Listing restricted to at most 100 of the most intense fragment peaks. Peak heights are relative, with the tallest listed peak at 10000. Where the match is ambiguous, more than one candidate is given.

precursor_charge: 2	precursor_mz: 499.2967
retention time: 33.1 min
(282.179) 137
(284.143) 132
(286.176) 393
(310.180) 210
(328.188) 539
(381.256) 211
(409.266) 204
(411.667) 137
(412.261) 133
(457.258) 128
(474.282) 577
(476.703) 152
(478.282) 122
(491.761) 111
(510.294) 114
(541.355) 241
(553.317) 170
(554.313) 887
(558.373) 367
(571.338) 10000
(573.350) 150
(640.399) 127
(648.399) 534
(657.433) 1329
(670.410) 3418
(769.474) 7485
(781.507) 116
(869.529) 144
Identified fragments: y4 (571.338); y6 (769.474); y5 (670.410); y4-NH3 (554.313); y3 (474.282); b3 (328.188); y4 2+ (286.176); b3-H2O (310.180); internal PW (284.143); y3-NH3 (457.258)
Best hit: EVVVPWLR
Confidence: 99%
Chemical formula: C48H76N12O11 | Intensity explained: 84% | Bonds covered: 4 of 7 | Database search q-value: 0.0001

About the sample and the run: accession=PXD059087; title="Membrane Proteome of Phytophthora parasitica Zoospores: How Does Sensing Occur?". Source species: Phytophthora nicotianae. Sample conditions: material: zoospore flagella membrane fraction; time: zoospore stage; medium: V8 liquid medium, then 2% water agar for 7 days, zoospores released in water; extract: membrane-enriched (Mem-PER), SDS-PAGE gel band in-gel tryptic digest. The proteins had been digested by trypsin. Tandem mass spectra were obtained on timsTOF Pro.